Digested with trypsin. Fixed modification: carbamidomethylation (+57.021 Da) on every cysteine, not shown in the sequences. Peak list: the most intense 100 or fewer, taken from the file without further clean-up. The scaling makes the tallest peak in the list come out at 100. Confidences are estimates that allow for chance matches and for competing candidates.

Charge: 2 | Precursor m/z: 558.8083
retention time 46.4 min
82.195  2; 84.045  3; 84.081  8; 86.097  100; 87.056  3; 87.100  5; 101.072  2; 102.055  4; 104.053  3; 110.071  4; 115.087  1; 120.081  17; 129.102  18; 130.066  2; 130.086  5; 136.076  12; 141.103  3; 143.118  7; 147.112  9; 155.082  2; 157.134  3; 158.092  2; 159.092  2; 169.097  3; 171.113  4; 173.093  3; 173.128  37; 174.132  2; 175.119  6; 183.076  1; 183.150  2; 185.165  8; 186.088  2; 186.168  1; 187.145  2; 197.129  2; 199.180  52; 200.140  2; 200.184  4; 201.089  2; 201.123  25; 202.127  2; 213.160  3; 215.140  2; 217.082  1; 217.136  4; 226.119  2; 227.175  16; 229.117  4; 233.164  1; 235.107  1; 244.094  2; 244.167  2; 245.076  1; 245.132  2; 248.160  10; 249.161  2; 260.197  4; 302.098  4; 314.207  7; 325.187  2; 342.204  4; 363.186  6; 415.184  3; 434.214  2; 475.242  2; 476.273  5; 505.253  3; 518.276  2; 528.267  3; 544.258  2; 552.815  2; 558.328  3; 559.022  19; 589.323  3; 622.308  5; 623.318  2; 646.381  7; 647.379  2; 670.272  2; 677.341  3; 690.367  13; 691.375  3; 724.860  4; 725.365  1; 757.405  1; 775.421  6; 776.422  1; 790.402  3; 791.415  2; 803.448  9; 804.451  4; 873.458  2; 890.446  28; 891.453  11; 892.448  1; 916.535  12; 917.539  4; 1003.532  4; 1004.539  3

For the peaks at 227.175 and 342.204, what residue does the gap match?
Gap of 115.029 observed, consistent with residue mass 115.027 for aspartate (D).

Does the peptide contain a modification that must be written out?
No, nothing to report.

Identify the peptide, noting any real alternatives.
1) LLDEGLLDTK - probable

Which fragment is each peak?
| m/z | ion |
|---|---|
| 147.112 | y_1 |
| 248.160 | y_2 |
| 363.186 | y_3 |
| 476.273 | y_4 |
| 646.381 | y_6 |
| 775.421 | y_7 |
| 890.446 | y_8 |
| 1003.532 | y_9 |
| 227.175 | b_2 |
| 342.204 | b_3 |
| 528.267 | b_5 |
| 129.102 | y_1-H2O |
| 130.086 | y_1-NH3 |
| 757.405 | y_7-H2O |
| 199.180 | a_2 |
| 314.207 | a_3 |
| 143.118 | internal GL-CO |
| 171.113 | internal GL |
| 201.123 | internal LD-CO |
| 217.082 | internal DT |
| 229.117 | internal LD |
| 245.076 | internal DE |
| 302.098 | internal DEG |
| 415.184 | internal LDEG |
| 84.045 | E-H2O immonium |
| 84.081 | K-NH3 immonium |
| 86.097 | L/I immonium |
| 102.055 | E immonium |
| 87.100 | L/I immonium+i |
| 200.184 | a_2+i |
| 202.127 | internal LD-CO+i |
| 249.161 | y_2+i |
| 647.379 | y_6+i |
| 776.422 | y_7+i |
| 891.453 | y_8+i |
| 892.448 | y_8+2i |
| 1004.539 | y_9+i |

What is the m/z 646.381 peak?
The peak at m/z 646.381 is assigned to y_6, which represents the last 6 residues (GLLDTK), charge 1+.

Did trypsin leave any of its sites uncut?
None.

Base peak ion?
Assignment for m/z 86.097: L/I immonium, i.e. the immonium ion of leucine or isoleucine.